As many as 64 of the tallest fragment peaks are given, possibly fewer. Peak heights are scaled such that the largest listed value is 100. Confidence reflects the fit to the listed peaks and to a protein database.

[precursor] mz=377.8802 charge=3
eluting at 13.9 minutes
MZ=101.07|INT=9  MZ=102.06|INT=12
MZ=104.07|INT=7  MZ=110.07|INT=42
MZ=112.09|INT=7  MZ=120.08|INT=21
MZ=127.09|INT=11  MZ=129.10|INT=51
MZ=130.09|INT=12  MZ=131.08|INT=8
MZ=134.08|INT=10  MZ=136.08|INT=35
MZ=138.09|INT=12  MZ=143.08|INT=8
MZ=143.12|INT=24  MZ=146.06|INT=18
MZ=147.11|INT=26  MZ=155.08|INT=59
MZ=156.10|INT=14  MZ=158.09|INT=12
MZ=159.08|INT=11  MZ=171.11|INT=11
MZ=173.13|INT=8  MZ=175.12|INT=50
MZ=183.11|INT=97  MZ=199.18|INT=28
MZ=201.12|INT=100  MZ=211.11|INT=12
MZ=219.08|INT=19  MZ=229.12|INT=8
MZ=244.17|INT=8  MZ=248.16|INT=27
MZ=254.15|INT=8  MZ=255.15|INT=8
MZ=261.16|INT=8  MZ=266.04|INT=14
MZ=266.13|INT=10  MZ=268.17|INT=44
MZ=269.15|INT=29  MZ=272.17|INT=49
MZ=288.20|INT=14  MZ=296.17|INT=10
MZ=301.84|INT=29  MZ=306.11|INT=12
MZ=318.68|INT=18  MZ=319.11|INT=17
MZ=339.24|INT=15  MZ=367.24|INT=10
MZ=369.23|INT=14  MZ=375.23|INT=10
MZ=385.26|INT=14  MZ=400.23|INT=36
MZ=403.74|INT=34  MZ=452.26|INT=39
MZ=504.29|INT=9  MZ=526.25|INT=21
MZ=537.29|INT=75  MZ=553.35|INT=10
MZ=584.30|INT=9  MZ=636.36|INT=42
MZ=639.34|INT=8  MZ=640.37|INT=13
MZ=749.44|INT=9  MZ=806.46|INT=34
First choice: EVPGLVHQPR
Reliability: very strong, 99%
Modifications: none
Elemental formula: C50H82N16O14
Calculated monoisotopic mass: 1130.6196 Da
Matched intensity: 59%
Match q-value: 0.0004
Source protein: Uncharacterized protein C1orf21 (C1orf21, Q9H246)
Position in protein: 78-87
Protein's organism: Homo sapiens
Ions assigned: 101.07 -> Q immonium, 102.06 -> a1, 110.07 -> H immonium, 112.09 -> R-17 immonium, 127.09 -> PG-28 internal, 143.12 -> GL-28 internal, 155.08 -> PG internal, 158.09 -> y1-17, 171.11 -> GL internal, 175.12 -> y1, 201.12 -> a2, 211.11 -> b2-18, 229.12 -> b2, 254.15 -> VPG internal, 255.15 -> y2-17, 266.13 -> HQ internal, 268.17 -> PGL internal, 269.15 -> y4^2, 272.17 -> y2, 301.84 -> y8^3, 318.68 -> y5^2, 367.24 -> VPGL internal, 375.23 -> y6^2, 400.23 -> y3, 403.74 -> y7^2, 452.26 -> y8^2, 504.29 -> PGLVH internal, 537.29 -> y4, 636.36 -> y5, 749.44 -> y6, 806.46 -> y7

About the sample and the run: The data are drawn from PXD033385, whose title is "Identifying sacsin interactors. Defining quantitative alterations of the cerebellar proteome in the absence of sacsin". Species listed for the study: Homo sapiens and Mus musculus. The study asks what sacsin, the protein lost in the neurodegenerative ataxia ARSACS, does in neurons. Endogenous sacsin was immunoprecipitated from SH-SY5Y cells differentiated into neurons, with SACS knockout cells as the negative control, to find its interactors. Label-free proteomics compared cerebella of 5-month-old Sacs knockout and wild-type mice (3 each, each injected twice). The peptides come from proteins digested with trypsin. Fragmentation = HCD.